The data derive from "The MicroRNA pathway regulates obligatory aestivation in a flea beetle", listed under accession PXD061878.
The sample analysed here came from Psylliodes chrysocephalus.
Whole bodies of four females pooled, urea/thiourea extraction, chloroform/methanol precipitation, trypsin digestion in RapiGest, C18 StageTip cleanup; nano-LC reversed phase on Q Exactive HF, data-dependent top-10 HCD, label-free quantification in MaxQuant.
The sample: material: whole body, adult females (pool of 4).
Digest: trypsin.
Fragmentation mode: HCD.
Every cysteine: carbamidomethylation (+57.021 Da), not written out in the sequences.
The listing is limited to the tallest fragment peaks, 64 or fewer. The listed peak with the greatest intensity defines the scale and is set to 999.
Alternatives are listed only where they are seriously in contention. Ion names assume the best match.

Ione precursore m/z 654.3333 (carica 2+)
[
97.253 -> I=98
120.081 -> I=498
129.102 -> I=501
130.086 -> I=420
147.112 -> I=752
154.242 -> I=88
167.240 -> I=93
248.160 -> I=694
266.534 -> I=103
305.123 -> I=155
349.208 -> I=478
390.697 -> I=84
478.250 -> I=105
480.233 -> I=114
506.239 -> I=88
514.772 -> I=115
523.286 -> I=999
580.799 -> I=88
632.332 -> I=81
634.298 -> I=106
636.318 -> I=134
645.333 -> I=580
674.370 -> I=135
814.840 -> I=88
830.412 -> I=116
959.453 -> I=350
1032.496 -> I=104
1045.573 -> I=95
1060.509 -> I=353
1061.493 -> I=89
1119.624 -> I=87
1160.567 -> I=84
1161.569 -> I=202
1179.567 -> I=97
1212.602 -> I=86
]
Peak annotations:
147.112  y1
248.160  y2
349.208  y3
478.250  y4
674.370  y6
1045.573  y9
523.286  y9++
580.799  y10++
634.298  b5
830.412  b7
959.453  b8
480.233  b8++
1060.509  b9
1161.569  b10
129.102  y1-H2O
130.086  y1-NH3
514.772  y9-NH3++
645.333  p-H2O++
120.081  imm(F)
Top hit: FDQSRPVETTK, probability 0.99
Modified residues: none
Formula: C56H90N16O20
Calculated monoisotopic mass: 1306.6517 Da
Precursor mass error: +0.2 ppm
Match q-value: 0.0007
Neutral mass: 1306.652 Da
Stretches of unproven order: Q3-R5, P6-V7